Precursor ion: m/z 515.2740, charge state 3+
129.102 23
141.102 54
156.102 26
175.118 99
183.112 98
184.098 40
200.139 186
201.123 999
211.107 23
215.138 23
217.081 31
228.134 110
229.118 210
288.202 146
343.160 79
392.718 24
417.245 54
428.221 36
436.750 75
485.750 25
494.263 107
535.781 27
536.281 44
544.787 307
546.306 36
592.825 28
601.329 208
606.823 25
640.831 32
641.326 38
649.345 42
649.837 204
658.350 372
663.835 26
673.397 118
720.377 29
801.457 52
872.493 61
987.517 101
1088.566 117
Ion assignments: 175.118 -> y1 +R; 288.202 -> y2 +I; 417.245 -> y3 +Q(+0.98); 673.397 -> y5 +KQ; 801.457 -> y6 +Q; 872.493 -> y7 +A; 436.750 -> y7^2+; 987.517 -> y8 +D; 494.263 -> y8^2+; 1088.566 -> y9 +T; 544.787 -> y9^2+; 601.329 -> y10^2+ +L; 658.350 -> y11^2+ +N; 229.118 -> b2 +DL; 343.160 -> b3 +N; 392.718 -> y6-NH3^2+; 485.750 -> y8-NH3^2+; 535.781 -> y9-H2O^2+; 649.345 -> y11-H2O^2+; 649.837 -> y11-NH3^2+; 211.107 -> b2-H2O; 201.123 -> a2; 200.139 -> internal LN-CO; 215.138 -> internal LT; 217.081 -> internal TD; 228.134 -> internal LN
Interpretation: DLNLTDAQKQQ(+0.98)IR
Conf.: probable
PTMs: deamidation on Q11; Precursor mass error: -0.0 ppm; Explained intensity: 88%; Bonds covered: 10 of 12; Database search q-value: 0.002; Protein match: Periplasmic chaperone Spy (spy, Q8XDZ4); Residues: 54-66; Observed mass: 1542.800 Da; Order not fixed by the main ion series: D1-L2, K9-Q10

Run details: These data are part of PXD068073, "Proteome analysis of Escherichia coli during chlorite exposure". Species of origin: Escherichia coli. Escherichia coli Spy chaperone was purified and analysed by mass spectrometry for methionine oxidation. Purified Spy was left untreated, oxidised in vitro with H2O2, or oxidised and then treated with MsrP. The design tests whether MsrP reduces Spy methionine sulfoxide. Digest: trypsin. Spectra from Orbitrap Astral.